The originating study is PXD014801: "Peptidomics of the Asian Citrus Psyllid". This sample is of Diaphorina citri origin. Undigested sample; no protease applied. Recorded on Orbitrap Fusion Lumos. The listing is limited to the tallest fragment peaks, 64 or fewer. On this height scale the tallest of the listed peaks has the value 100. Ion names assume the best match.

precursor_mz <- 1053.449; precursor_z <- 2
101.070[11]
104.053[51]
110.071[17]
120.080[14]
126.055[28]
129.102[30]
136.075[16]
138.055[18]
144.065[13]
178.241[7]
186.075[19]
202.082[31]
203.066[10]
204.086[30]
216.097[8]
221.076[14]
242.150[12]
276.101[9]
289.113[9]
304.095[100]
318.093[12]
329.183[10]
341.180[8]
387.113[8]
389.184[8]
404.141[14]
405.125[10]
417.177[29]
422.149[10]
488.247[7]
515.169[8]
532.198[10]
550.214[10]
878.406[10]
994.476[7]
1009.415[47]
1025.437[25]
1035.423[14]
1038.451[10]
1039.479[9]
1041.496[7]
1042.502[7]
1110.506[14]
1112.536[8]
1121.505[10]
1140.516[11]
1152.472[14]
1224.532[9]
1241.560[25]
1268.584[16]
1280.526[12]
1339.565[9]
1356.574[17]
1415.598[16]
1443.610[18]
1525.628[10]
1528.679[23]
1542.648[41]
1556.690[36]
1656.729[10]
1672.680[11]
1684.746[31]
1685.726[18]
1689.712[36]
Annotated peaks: y2 +SD (221.08), y4 +SN (422.15), y5 +Q (550.21), y9 (1110.51), y10 +M (1241.56), y11 +D (1356.57), y13 +GE (1542.65), y14 +F (1689.71), b3 +DGM (304.10), b4 +I (417.18), b10 (1152.47), b11 +Q (1280.53), b12 +Y (1443.61), b13 +L (1556.69), b14 +Q (1684.75), y2-H2O (203.07), y3-NH3 (318.09), y4-H2O (404.14), y4-NH3 (405.13), y5-H2O (532.20), y10-NH3 (1224.53), y11-NH3 (1339.57), y13-NH3 (1525.63), y14-NH3 (1672.68), a3 (276.10), a4 (389.18), a12 (1415.60), a13 (1528.68), int SN (202.08), int QS (216.10), int LQ (242.15), int SNS (289.11), int LQS (329.18), imm Q (101.07), imm M (104.05), imm F (120.08), imm Y (136.08)
Putative IDs:
1. DGMIFGEDMRQYLQSNSD [99%]
Modifications: none
Formula: C87H132N24O33S2
Calculated monoisotopic mass: 2104.8830 Da
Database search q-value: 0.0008
Neutral mass: 2104.883 Da
Order taken from the database: D1-M3, G6-E7, S15-N16, S17-D18